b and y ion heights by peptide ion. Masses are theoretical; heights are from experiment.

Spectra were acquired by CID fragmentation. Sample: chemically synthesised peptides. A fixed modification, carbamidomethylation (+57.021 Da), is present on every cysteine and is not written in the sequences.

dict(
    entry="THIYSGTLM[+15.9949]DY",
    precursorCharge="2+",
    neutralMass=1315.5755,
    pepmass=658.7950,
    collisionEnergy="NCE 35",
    peaks=[
    (239.114, 10, "b2"),
    (297.108, 52, "y2"),
    (352.198, 23, "b3"),
    (437.227, 2, "b8++"),
    (444.144, 66, "y3"),
    (510.745, 16, "b9++"),
    (515.261, 55, "b4"),
    (557.228, 37, "y4"),
    (568.258, 78, "b10++"),
    (602.293, 30, "b5"),
    (715.297, 17, "y6"),
    (760.362, 40, "b7"),
    (802.329, 44, "y7"),
    (873.446, 72, "b8"),
    (965.392, 12, "y8"),
    (1020.482, 100, "b9"),
    (1078.476, 5, "y9"),
    (1135.509, 30, "b10")
]
)

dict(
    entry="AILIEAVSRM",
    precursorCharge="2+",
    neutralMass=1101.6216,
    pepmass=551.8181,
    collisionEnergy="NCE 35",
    peaks=[
    (185.128, 2, "b2"),
    (298.213, 6, "b3"),
    (306.159, 10, "y2"),
    (393.191, 10, "y3"),
    (411.297, 8, "b4"),
    (459.758, 6, "y8++"),
    (477.293, 50, "b9++"),
    (492.260, 8, "y4"),
    (540.339, 4, "b5"),
    (563.297, 8, "y5"),
    (611.376, 6, "b6"),
    (692.340, 12, "y6"),
    (710.445, 15, "b7"),
    (797.477, 10, "b8"),
    (805.424, 6, "y7"),
    (918.508, 6, "y8"),
    (953.578, 100, "b9")
]
)

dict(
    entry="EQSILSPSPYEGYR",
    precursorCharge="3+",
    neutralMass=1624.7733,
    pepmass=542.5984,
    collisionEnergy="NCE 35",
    peaks=[
    (175.119, 5, "y1"),
    (258.108, 5, "b2"),
    (338.182, 5, "y2"),
    (344.158, 45, "y5++"),
    (345.140, 5, "b3"),
    (392.685, 75, "y6++"),
    (395.204, 12, "y3"),
    (436.201, 2, "y7++"),
    (458.225, 8, "b4"),
    (484.727, 70, "y8++"),
    (524.246, 100, "y4"),
    (528.243, 60, "y9++"),
    (571.309, 18, "b5"),
    (584.785, 12, "y10++"),
    (641.327, 15, "y11++"),
    (658.341, 40, "b6"),
    (684.843, 5, "y12++"),
    (687.310, 8, "y5"),
    (784.362, 38, "y6"),
    (842.425, 25, "b8"),
    (871.394, 5, "y7"),
    (968.447, 5, "y8")
]
)

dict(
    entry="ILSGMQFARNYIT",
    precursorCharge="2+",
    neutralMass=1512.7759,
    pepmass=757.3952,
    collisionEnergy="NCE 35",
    peaks=[
    (559.792, 6, "b10++"),
    (630.328, 1, "b6"),
    (641.324, 100, "b11++"),
    (644.311, 2, "y11++"),
    (666.357, 4, "y5"),
    (697.866, 74, "b12++"),
    (737.394, 2, "y6"),
    (777.396, 1, "b7"),
    (848.433, 3, "b8"),
    (884.462, 3, "y7"),
    (1004.535, 4, "b9"),
    (1012.521, 2, "y8"),
    (1118.578, 3, "b10"),
    (1281.641, 12, "b11"),
    (1287.615, 2, "y11")
]
)

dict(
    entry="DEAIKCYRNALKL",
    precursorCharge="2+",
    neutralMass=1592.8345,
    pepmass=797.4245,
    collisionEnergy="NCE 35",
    peaks=[
    (245.077, 6, "b2"),
    (260.197, 3, "y2"),
    (316.114, 11, "b3"),
    (373.281, 2, "y3"),
    (429.198, 4, "b4"),
    (444.318, 1, "y4"),
    (558.361, 2, "y5"),
    (575.769, 2, "b9++"),
    (583.329, 8, "y9++"),
    (611.288, 2, "b10++"),
    (639.871, 6, "y10++"),
    (667.830, 5, "b11++"),
    (675.390, 23, "y11++"),
    (714.462, 5, "y6"),
    (717.324, 6, "b6"),
    (731.877, 100, "b12++"),
    (739.911, 37, "y12++"),
    (877.525, 4, "y7"),
    (880.387, 1, "b7"),
    (1036.488, 4, "b8"),
    (1037.556, 14, "y8"),
    (1150.531, 2, "b9"),
    (1165.651, 10, "y9"),
    (1221.568, 4, "b10"),
    (1334.652, 12, "b11")
]
)

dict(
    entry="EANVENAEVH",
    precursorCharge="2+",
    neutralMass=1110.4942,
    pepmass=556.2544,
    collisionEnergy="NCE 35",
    peaks=[
    (201.087, 2, "b2"),
    (255.145, 6, "y2"),
    (315.130, 6, "b3"),
    (384.188, 18, "y3"),
    (414.198, 11, "b4"),
    (455.225, 15, "y4"),
    (456.215, 14, "y8++"),
    (491.733, 3, "y9++"),
    (543.241, 6, "b5"),
    (569.268, 34, "y5"),
    (657.284, 1, "b6"),
    (698.310, 100, "y6"),
    (728.321, 2, "b7"),
    (797.379, 19, "y7"),
    (857.364, 1, "b8"),
    (911.422, 9, "y8"),
    (956.432, 4, "b9")
]
)

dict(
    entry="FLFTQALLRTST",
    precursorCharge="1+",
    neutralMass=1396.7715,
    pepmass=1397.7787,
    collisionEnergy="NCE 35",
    peaks=[
    (464.246, 7, "y4"),
    (509.276, 7, "b4"),
    (577.330, 10, "y5"),
    (637.334, 10, "b5"),
    (690.414, 32, "y6"),
    (708.372, 12, "b6"),
    (761.452, 6, "y7"),
    (821.456, 42, "b7"),
    (889.510, 14, "y8"),
    (934.540, 32, "b8"),
    (990.558, 17, "y9"),
    (1090.641, 100, "b9"),
    (1137.626, 20, "y10"),
    (1191.688, 34, "b10"),
    (1250.710, 55, "y11"),
    (1278.720, 89, "b11")
]
)

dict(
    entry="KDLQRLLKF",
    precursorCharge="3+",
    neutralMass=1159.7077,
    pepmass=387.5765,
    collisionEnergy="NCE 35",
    peaks=[
    (166.086, 22, "y1"),
    (434.274, 6, "b7++"),
    (459.300, 22, "y7++"),
    (498.322, 61, "b8++"),
    (516.814, 100, "y8++")
]
)

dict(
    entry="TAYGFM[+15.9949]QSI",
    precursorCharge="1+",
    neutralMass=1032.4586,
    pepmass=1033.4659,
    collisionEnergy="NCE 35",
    peaks=[
    (347.193, 1, "y3"),
    (494.228, 14, "y4"),
    (540.245, 4, "b5"),
    (641.296, 6, "y5"),
    (687.281, 7, "b6"),
    (698.318, 11, "y6"),
    (815.339, 20, "b7"),
    (861.381, 100, "y7"),
    (902.371, 27, "b8"),
    (932.418, 2, "y8")
]
)